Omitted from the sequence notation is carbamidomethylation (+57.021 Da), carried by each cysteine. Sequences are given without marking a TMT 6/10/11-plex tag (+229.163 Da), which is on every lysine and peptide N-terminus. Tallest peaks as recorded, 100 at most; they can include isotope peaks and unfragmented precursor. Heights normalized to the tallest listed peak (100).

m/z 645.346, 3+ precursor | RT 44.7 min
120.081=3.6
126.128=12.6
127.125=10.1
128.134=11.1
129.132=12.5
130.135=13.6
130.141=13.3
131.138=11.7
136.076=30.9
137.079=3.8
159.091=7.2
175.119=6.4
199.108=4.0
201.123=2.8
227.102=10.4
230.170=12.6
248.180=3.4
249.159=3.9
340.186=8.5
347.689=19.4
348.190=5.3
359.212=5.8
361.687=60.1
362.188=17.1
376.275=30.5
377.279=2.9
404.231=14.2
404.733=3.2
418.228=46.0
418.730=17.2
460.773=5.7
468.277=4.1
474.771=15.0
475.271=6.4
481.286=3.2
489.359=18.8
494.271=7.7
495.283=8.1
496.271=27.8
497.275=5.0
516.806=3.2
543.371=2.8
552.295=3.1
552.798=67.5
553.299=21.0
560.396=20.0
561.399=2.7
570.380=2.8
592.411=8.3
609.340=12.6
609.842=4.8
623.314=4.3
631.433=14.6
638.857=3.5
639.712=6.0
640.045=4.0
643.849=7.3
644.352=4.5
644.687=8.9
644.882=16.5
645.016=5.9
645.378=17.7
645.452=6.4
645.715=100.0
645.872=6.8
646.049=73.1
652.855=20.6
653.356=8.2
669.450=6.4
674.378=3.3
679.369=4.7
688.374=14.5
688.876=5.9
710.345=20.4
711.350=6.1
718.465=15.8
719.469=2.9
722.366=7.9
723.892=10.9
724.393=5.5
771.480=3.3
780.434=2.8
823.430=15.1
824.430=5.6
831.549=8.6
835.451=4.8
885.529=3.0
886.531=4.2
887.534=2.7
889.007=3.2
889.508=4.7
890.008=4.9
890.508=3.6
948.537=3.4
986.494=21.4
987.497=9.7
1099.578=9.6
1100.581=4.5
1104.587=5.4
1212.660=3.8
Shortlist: {"EHPEIIYLSEAFTR": 0.99}
Modifications: only the fixed ones | Formula: C86[13C]4H137N20[15N]O26 | Matched intensity: 40% | Bonds covered: 10 of 13 | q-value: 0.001 | Protein: Alpha-1,4-glucan:maltose-1-phosphate maltosyltransferase (glgE, A0ABX6NFE2) | Protein's organism: Oceanidesulfovibrio marinus
Fragment ions:
* 175.119 = y_1
* 494.271 = y_4
* 623.314 = y_5
* 710.345 = y_6
* 823.430 = y_7
* 986.494 = y_8
* 1099.578 = y_9
* 1212.660 = y_10
* 359.212 = b_1
* 496.271 = b_2
* 722.366 = b_4
* 361.687 = b_4^2+
* 835.451 = b_5
* 418.228 = b_5^2+
* 948.537 = b_6
* 474.771 = b_6^2+
* 468.277 = a_2
* 340.186 = PEI internal
* 120.081 = imm(F)
* 136.076 = imm(Y)
* 230.170 = whole tag
* 126.128 = reporter
* 127.125 = reporter
* 128.134 = reporter
* 129.132 = reporter
* 130.135 = reporter
* 130.141 = reporter
* 131.138 = reporter
* 137.079 = imm(Y) isotope
* 362.188 = b_4^2+ isotope
* 418.730 = b_5^2+ isotope
* 475.271 = b_6^2+ isotope
* 497.275 = b_2 isotope
* 711.350 = y_6 isotope
* 824.430 = y_7 isotope
* 987.497 = y_8 isotope
* 1100.581 = y_9 isotope

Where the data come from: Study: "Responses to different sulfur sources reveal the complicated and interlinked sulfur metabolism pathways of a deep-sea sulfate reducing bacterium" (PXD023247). The sample analysed here came from Oceanidesulfovibrio marinus. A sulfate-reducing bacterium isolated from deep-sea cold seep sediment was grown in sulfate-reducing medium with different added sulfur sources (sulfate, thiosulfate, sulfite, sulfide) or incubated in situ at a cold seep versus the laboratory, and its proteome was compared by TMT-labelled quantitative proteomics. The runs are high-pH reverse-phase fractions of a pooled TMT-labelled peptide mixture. Sample details: run type: fraction series; strain: CS1; material: cells. The proteins underwent trypsin digestion. Instrument used: Q Exactive Plus. Fragmentation used: HCD.